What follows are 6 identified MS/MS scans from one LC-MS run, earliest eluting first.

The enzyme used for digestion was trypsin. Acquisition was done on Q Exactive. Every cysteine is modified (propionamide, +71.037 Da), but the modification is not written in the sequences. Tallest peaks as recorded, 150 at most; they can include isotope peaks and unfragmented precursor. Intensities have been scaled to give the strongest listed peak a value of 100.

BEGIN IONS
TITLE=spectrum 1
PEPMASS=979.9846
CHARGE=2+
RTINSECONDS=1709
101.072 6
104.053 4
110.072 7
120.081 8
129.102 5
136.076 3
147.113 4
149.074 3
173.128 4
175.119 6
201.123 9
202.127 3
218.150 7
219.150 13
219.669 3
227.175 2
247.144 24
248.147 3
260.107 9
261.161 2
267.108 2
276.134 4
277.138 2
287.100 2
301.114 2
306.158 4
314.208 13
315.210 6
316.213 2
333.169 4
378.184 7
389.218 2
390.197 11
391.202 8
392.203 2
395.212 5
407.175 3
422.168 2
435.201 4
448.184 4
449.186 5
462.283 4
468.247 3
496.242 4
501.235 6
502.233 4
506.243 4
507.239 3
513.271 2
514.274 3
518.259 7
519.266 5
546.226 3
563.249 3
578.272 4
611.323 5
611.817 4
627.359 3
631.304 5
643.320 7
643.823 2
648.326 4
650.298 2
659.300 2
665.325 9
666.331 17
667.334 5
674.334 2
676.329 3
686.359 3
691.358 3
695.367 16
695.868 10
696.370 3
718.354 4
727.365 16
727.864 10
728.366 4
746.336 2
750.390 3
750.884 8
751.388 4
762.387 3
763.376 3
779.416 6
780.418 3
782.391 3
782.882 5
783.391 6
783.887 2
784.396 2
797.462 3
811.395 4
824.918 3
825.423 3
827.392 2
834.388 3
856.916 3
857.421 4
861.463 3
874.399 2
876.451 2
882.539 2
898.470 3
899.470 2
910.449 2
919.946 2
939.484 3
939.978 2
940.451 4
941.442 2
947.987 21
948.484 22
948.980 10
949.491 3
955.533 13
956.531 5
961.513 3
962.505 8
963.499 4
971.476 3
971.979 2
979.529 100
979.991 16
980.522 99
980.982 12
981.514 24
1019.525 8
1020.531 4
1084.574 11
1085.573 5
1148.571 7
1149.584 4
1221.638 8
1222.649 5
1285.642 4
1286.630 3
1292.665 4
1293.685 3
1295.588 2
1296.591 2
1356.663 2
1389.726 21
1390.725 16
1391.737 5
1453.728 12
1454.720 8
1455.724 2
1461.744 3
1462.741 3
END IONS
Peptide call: VFMQPAHEGTGIIAGGAM(ox)R 99%
Elemental formula: C84H135N25O25S2 | Precursor mass error: +2.2 ppm | Matched intensity: 44% | Backbone bonds with an ion: 13 of 18 | Observed mass: 1957.955 Da
Ion assignments: y1 +R (175.12); y5 (507.24); y6 +A (578.27); y7 +I (691.36); y9 +GI (861.46); y10 +T (962.51); y11 +G (1019.53); y12 +E (1148.57); y13 +H (1285.64); y13^2 (643.32); y14 +A (1356.66); y15 +P (1453.73); y15^2 (727.37); y17^2 +MQ (856.92); b2 +VF (247.14); b3 +M (378.18); b4 +Q (506.24); b6 +PA (674.33); b7 +H (811.40); b8 +E (940.45); y6-CH4SO (514.27); y7-CH4SO (627.36); y9-CH4SO (797.46); y11-CH4SO (955.53); y12-CH4SO (1084.57); y13-CH4SO (1221.64); y13-CH4SO^2 (611.32); y14-CH4SO (1292.67); y15-CH4SO (1389.73); y15-CH4SO^2 (695.37); y16-H2O^2 (782.39); y16-NH3^2 (782.88); y17-CH4SO^2 (824.92); b14-NH3^2 (718.35); a2 (219.15); parent-CH4SO^2 (947.99); parent-NH3^2 (971.48); internal PAH (306.16); internal FMQ (407.18); internal PAHE (435.20); Q immonium (101.07); M immonium (104.05); H immonium (110.07); F immonium (120.08); b2+i (248.15); y13^2+i (643.82); y15-CH4SO^2+i (695.87); y15-CH4SO^2+2i (696.37); y15^2+i (727.86); y15^2+2i (728.37); y16-NH3^2+i (783.39); y16-NH3^2+2i (783.89); y17-CH4SO^2+i (825.42); y17^2+i (857.42); parent-CH4SO^2+i (948.48); parent-CH4SO^2+2i (948.98); y11-CH4SO+i (956.53); parent-NH3^2+i (971.98); y11+i (1020.53); y12-CH4SO+i (1085.57); y13-CH4SO+i (1222.65); y15-CH4SO+i (1390.73); y15-CH4SO+2i (1391.74); y15+i (1454.72); y15+2i (1455.72)

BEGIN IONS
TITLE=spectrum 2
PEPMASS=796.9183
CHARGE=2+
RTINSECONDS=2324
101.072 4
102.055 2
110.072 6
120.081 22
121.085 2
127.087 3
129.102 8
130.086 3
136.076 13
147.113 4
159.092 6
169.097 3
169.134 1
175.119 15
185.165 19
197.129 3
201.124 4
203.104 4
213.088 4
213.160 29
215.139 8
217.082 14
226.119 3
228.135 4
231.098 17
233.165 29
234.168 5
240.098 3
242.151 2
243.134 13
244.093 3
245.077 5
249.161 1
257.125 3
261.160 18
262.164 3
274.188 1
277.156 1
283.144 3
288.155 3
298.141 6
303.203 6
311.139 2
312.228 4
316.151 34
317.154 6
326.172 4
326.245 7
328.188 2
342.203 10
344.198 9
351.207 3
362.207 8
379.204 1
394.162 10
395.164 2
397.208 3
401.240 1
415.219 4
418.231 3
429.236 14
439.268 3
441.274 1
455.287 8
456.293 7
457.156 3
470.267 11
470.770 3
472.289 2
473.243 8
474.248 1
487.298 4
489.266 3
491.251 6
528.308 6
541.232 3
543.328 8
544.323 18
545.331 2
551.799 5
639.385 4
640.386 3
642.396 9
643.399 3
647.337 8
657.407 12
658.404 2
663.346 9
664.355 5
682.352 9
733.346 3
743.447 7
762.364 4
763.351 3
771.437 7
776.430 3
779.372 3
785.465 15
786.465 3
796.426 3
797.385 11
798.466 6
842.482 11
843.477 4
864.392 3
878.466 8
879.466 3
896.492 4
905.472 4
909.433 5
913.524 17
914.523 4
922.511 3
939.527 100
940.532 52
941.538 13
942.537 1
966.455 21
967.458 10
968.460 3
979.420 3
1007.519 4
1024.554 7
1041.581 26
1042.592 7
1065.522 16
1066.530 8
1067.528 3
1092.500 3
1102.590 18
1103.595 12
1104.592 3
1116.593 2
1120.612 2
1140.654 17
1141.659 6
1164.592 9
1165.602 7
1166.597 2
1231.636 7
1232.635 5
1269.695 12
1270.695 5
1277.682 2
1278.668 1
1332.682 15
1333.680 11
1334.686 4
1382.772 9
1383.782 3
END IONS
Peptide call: TDVIVVGFDGTADGVK 90%
Elemental formula: C70H113N17O25 | Precursor mass error: +8.0 ppm | Matched intensity: 21% | Backbone bonds with an ion: 12 of 15 | Observed mass: 1591.822 Da
Ion assignments: y1 +K (147.11); y3 +GV (303.20); y4 +D (418.23); y5 +A (489.27); y7 +GT (647.34); y8 +D (762.36); y9 +F (909.43); y10 +G (966.46); y11 +V (1065.52); y12 +V (1164.59); y13 +I (1277.68); b2 +TD (217.08); b3 +V (316.15); b4 +I (429.24); b5 +V (528.31); y1-H2O (129.10); y1-NH3 (130.09); b3-H2O (298.14); a3 (288.16); a4 (401.24); internal ADG (244.09); internal VIV (312.23); internal DVI (328.19); F immonium (120.08); F immonium+i (121.09); b3+i (317.15); y10+i (967.46); y10+2i (968.46); y11+i (1066.53); y11+2i (1067.53); y12+i (1165.60); y12+2i (1166.60)

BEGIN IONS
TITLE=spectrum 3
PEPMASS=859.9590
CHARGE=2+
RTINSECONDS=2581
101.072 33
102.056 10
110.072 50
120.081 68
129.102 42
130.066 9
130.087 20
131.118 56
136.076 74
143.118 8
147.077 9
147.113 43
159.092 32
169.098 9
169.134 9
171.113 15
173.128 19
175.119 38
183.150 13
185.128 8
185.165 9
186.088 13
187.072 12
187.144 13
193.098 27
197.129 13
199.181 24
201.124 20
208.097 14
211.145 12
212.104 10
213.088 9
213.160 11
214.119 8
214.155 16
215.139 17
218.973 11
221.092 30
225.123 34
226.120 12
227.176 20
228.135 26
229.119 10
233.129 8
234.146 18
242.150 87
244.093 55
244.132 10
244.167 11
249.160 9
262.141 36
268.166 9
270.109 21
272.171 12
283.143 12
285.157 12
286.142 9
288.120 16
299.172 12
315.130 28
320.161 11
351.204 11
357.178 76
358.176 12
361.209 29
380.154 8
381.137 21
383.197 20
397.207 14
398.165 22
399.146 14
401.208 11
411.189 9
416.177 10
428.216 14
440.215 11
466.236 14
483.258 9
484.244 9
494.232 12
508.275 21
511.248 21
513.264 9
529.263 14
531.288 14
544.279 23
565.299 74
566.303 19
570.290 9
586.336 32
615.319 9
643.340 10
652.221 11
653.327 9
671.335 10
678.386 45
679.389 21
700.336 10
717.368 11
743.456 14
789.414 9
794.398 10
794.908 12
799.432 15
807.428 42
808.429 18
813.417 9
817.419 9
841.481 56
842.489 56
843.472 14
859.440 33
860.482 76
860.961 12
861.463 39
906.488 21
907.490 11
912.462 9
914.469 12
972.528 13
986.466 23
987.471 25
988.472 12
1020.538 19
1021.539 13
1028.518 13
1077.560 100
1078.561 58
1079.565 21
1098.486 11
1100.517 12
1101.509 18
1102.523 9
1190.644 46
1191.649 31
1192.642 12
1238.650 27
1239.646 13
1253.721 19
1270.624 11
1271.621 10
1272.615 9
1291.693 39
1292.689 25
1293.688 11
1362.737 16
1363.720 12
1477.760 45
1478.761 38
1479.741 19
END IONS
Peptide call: IQDATLGNVELGFVDK 90%
Elemental formula: C76H123N19O26 | Precursor mass error: +8.6 ppm | Matched intensity: 44% | Backbone bonds with an ion: 14 of 15 | Observed mass: 1717.903 Da
Ion assignments: y1 +K (147.11); y2 +D (262.14); y3 +V (361.21); y4 +F (508.28); y5 +G (565.30); y6 +L (678.39); y7 +E (807.43); y8 +V (906.49); y9 +N (1020.54); y10 +G (1077.56); y11 +L (1190.64); y12 +T (1291.69); y13 +A (1362.74); y14 +D (1477.76); b2 +IQ (242.15); b3 +D (357.18); b4 +A (428.22); b5 +T (529.26); b8 +LGN (813.42); y1-H2O (129.10); y1-NH3 (130.09); y2-H2O (244.13); y7-H2O (789.41); b2-NH3 (225.12); b4-NH3 (411.19); b5-H2O (511.25); a2 (214.16); internal DAT-H2O (270.11); internal LGN (285.16); internal DAT (288.12); internal QDA (315.13); internal QDAT (416.18); Q immonium (101.07); E immonium (102.06); F immonium (120.08); y5+i (566.30); y6+i (679.39); y7+i (808.43); y8+i (907.49); y9+i (1021.54); y10+i (1078.56); y10+2i (1079.57); y11+i (1191.65); y11+2i (1192.64); y12+i (1292.69); y12+2i (1293.69); y14+i (1478.76)

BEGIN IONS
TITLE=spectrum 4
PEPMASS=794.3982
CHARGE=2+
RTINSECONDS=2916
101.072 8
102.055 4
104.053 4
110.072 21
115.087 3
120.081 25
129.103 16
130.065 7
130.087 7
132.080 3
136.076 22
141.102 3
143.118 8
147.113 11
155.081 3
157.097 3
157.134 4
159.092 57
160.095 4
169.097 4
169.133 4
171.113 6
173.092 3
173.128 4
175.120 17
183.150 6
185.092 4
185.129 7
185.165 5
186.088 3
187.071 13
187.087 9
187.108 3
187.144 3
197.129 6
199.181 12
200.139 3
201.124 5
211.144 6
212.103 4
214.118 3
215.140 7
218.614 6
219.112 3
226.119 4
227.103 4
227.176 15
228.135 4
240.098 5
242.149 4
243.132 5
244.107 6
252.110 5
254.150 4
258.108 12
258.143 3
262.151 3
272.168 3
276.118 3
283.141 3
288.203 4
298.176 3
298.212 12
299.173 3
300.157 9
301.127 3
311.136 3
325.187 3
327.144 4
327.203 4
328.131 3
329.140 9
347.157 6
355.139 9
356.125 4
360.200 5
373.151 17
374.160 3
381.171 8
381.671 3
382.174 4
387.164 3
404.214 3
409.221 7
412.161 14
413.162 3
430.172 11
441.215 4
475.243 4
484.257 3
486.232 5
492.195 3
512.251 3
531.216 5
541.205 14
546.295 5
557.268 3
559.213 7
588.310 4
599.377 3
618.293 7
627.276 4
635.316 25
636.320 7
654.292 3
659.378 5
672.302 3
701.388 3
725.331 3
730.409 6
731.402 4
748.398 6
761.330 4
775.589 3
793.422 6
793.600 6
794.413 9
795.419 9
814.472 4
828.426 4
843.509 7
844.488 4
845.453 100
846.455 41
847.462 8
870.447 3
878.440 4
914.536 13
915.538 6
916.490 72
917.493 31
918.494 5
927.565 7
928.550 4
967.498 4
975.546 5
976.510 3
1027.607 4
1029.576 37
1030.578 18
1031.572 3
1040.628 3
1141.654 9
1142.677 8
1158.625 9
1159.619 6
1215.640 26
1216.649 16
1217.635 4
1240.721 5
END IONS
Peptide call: EGWGEIAPLPEFSR 99%
Elemental formula: C73H106N18O22 | Precursor mass error: +5.6 ppm | Matched intensity: 56% | Backbone bonds with an ion: 11 of 13 | Observed mass: 1586.782 Da
Ion assignments: y1 +R (175.12); y2 +S (262.15); y3 +F (409.22); y5 +PE (635.32); y6 +L (748.40); y7 +P (845.45); y8 +A (916.49); y9 +I (1029.58); y10 +E (1158.63); y11 +G (1215.64); b2 +EG (187.07); b3 +W (373.15); b4 +G (430.17); b5 +E (559.21); b6 +I (672.30); y5-NH3 (618.29); y7-NH3 (828.43); b3-H2O (355.14); b4-H2O (412.16); b5-H2O (541.21); b6-H2O (654.29); b7-H2O (725.33); a1 (102.06); internal AP-CO (141.10); internal IA-CO (157.13); internal AP (169.10); internal PL-CO (183.15); internal IA (185.13); internal PL (211.14); internal EI-CO (215.14); internal PE (227.10); internal EI (243.13); internal GW (244.11); internal GEI (300.16); internal GWG (301.13); internal WGEI (486.23); F immonium (120.08); W immonium (159.09); W immonium+i (160.10); b4-H2O+i (413.16); y5+i (636.32); y7+i (846.46); y7+2i (847.46); y8+i (917.49); y8+2i (918.49); y9+i (1030.58); y10+i (1159.62); y11+i (1216.65)
Probable second peptide in the scan: SSTAVNLALALAAEGAK [z=2] - y1 (147.11); b3 (276.12); b4 (347.16); y4 (404.21); y7 (659.38); y8 (730.41); y10 (914.54); y12 (1141.65); y13 (1240.72)

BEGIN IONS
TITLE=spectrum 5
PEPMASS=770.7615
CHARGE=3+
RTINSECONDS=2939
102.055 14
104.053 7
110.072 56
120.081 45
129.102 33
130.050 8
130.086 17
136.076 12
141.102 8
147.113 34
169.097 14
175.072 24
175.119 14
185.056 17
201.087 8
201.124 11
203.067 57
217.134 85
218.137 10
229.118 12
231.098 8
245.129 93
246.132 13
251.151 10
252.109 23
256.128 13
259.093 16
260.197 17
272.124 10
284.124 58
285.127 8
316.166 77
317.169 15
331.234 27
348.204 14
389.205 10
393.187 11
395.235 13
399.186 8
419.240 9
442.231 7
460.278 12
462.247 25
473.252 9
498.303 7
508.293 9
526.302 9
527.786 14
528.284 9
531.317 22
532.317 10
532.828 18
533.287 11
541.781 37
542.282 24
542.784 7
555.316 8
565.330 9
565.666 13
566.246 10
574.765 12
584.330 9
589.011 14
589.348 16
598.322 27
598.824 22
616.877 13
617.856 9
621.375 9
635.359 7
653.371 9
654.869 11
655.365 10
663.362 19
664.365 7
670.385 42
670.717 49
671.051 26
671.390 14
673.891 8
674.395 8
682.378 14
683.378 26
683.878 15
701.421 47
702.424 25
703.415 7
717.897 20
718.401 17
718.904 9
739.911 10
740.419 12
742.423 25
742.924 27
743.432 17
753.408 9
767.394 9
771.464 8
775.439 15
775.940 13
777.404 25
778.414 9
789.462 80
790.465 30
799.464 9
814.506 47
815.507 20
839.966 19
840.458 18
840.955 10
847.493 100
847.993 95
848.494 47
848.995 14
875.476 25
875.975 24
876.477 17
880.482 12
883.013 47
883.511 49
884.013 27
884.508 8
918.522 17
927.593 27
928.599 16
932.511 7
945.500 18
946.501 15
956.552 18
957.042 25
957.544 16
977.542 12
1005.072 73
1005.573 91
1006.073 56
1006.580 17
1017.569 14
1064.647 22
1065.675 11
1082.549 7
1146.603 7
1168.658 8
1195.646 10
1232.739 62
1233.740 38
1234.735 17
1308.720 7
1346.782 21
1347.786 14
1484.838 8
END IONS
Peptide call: DSVPFAPLHNPAHLIGIAEALK 99%
Elemental formula: C107H168N28O29 | Precursor mass error: +4.1 ppm | Matched intensity: 67% | Backbone bonds with an ion: 17 of 21 | Observed mass: 2309.263 Da
Ion assignments: y1 +K (147.11); y2 +L (260.20); y3 +A (331.23); y4 +E (460.28); y5 +A (531.32); y7 +GI (701.42); y8 +I (814.51); y9 +L (927.59); y10 +H (1064.65); y10^2 (532.83); y12 +PA (1232.74); y12^2 (616.88); y13 +N (1346.78); y13^2 (673.89); y14^2 +H (742.42); y16^2 +PL (847.49); y17^2 +A (883.01); y18^2 +F (956.55); y19^2 +P (1005.07); y19^3 (670.39); b2 +DS (203.07); b4 +VP (399.19); y1-H2O (129.10); y1-NH3 (130.09); b2-H2O (185.06); b3-H2O (284.12); a2 (175.07); internal AP-CO (141.10); internal AP (169.10); internal AE (201.09); internal PF-CO (217.13); internal PF (245.13); internal LH (251.15); internal HN (252.11); internal AEA (272.12); internal PFA (316.17); internal PLH (348.20); internal APLH (419.24); internal PLHN (462.25); internal PFAPL (526.30); internal PAHLIG (589.35); internal PFAPLH (663.36); E immonium (102.06); H immonium (110.07); F immonium (120.08); internal PF-CO+i (218.14); internal PF+i (246.13); b3-H2O+i (285.13); internal PFA+i (317.17); y5+i (532.32); internal PFAPLH+i (664.37); y19^3+i (670.72); y19^3+2i (671.05); y19^3+3i (671.39); y13^2+i (674.40); y7+i (702.42); y14^2+i (742.92); y14^2+2i (743.43); y8+i (815.51); y16^2+i (847.99); y16^2+2i (848.49); y16^2+3i (849.00); y17^2+i (883.51); y17^2+2i (884.01); y17^2+3i (884.51); y9+i (928.60); y19^2+i (1005.57); y19^2+2i (1006.07); y19^2+3i (1006.58); y12+i (1233.74); y12+2i (1234.74); y13+i (1347.79)

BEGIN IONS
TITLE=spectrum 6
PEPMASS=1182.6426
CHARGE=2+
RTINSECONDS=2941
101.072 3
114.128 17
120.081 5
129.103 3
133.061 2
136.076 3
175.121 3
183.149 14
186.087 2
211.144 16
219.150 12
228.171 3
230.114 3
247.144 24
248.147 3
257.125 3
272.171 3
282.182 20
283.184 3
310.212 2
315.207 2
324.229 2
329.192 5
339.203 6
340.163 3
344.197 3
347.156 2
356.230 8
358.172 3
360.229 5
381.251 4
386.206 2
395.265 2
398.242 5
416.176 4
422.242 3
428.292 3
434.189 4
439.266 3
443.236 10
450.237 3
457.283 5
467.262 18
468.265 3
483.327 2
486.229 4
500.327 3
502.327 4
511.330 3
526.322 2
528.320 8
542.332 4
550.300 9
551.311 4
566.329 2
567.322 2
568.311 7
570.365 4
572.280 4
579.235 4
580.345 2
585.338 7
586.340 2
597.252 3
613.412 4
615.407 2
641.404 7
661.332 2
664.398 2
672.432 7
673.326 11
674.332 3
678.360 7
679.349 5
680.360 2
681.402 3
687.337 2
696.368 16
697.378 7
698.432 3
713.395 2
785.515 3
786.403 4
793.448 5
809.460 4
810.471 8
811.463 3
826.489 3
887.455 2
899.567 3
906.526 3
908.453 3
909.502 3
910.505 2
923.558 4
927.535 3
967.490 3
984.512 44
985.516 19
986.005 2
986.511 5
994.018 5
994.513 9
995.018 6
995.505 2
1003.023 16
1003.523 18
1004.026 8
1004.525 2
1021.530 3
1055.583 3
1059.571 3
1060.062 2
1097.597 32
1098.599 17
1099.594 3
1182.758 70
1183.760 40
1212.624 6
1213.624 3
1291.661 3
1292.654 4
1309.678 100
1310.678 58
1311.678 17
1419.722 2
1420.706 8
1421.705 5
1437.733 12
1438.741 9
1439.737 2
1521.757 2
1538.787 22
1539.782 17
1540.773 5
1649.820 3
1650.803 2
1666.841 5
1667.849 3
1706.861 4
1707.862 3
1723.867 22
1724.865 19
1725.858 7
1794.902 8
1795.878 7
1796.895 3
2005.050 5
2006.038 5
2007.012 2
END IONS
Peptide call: VFLPLAGQTQPDLPTLTENGPR 90%
Elemental formula: C106H170N28O33 | Precursor mass error: +9.4 ppm | Matched intensity: 68% | Backbone bonds with an ion: 20 of 21 | Observed mass: 2363.271 Da
Ion assignments: y1 +R (175.12); y2 +P (272.17); y3 +G (329.19); y4 +N (443.24); y5 +E (572.28); y6 +T (673.33); y7 +L (786.40); y8 +T (887.46); y9 +P (984.51); y10 +L (1097.60); y11 +D (1212.62); y12 +P (1309.68); y13 +Q (1437.73); y14 +T (1538.79); y15 +Q (1666.84); y16 +G (1723.87); y17 +A (1794.90); y19 +PL (2005.05); y19^2 (1003.02); y20^2 +L (1059.57); b2 +VF (247.14); b3 +L (360.23); b4 +P (457.28); b5 +L (570.37); b6 +A (641.40); b7 +G (698.43); b8 +Q (826.49); b9 +T (927.54); b10 +Q (1055.58); y9-NH3 (967.49); y12-H2O (1291.66); y12-NH3 (1292.65); y13-H2O (1419.72); y13-NH3 (1420.71); y14-NH3 (1521.76); y15-NH3 (1649.82); y19-H2O^2 (994.02); y19-NH3^2 (994.51); b4-H2O (439.27); b8-NH3 (809.46); a2 (219.15); a6 (613.41); internal LP-CO (183.15); internal GQ (186.09); internal LP (211.14); internal QT (230.11); internal AGQ (257.13); internal PLA (282.18); internal LPL (324.23); internal PLAG (339.20); internal QTQ-H2O (340.16); internal QTQ (358.17); internal LPLA (395.27); internal PLAGQ (467.26); internal PLAGQT (568.31); Q immonium (101.07); F immonium (120.08); b2+i (248.15); internal PLA+i (283.18); internal PLAGQ+i (468.27); y6+i (674.33); y9+i (985.52); y9+2i (986.51); y19-NH3^2+i (995.02); y19^2+i (1003.52); y19^2+2i (1004.03); y19^2+3i (1004.53); y10+i (1098.60); y10+2i (1099.59); y11+i (1213.62); y12+i (1310.68); y12+2i (1311.68); y13-NH3+i (1421.71); y13+i (1438.74); y13+2i (1439.74); y14+i (1539.78); y14+2i (1540.77); y15+i (1667.85); y16+i (1724.87); y16+2i (1725.86); y19+i (2006.04)